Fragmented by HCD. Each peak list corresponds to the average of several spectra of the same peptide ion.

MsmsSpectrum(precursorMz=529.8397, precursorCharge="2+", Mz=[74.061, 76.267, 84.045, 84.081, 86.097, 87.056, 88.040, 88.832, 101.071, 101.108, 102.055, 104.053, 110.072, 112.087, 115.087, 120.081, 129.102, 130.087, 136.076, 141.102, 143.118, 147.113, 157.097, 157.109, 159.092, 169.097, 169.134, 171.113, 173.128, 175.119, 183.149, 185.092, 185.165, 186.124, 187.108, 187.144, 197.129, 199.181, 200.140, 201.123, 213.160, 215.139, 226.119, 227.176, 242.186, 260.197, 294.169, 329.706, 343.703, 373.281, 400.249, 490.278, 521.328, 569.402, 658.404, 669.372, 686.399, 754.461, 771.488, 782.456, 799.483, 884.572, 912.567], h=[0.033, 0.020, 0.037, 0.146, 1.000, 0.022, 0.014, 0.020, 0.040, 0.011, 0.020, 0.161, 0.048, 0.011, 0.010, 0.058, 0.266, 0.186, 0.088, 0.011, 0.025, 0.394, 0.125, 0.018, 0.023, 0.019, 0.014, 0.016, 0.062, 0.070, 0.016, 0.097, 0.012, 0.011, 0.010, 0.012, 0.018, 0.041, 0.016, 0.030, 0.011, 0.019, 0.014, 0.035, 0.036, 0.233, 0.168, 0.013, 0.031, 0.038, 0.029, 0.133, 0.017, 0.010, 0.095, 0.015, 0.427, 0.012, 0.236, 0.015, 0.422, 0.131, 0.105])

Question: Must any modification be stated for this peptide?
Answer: Negative.

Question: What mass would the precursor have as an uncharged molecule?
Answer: With 1.00728 as the proton mass, (m/z − 1.00728) × 2 = 1057.665 Da.

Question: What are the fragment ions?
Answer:
ion	m/z
imm. L/I	86.097
b(6)	686.399
b(7)	799.483
y(1)	147.113
y(1)-H2O	129.102
a(7)	771.488
y(2)	260.197
y(1)-NH3	130.087
b(5)^2	294.169
imm. K-NH3	84.081
b(4)	490.278
a(8)	884.572
b(8)	912.567
a(6)	658.404
imm. Y	136.076
internal II-CO	199.181
y(3)	373.281
y(2)-H2O	242.186
internal II	227.176
b(6)^2	343.703
b(7)^2	400.249
internal IG-CO	143.118
internal PV	197.129
prec-NH3^2	521.328
internal IG	171.113
b(7)-NH3	782.456
b(6)-NH3	669.372
internal PV-CO	169.134
internal VI-CO	185.165
internal VI	213.160
imm. K	101.108
imm. R-NH3	112.087
y(5)	569.402

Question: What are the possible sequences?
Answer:
1. RIGYPVIIK (99%)

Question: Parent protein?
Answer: Biotin carboxylase (accC, P24182), residues 151 to 159.

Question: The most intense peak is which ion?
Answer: The ion imm. L/I accounts for m/z 86.097: the immonium ion of leucine or isoleucine.

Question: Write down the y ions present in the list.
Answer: y1, y2, y3 and y5.

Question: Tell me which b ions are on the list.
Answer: b4, b5, b6, b7 and b8.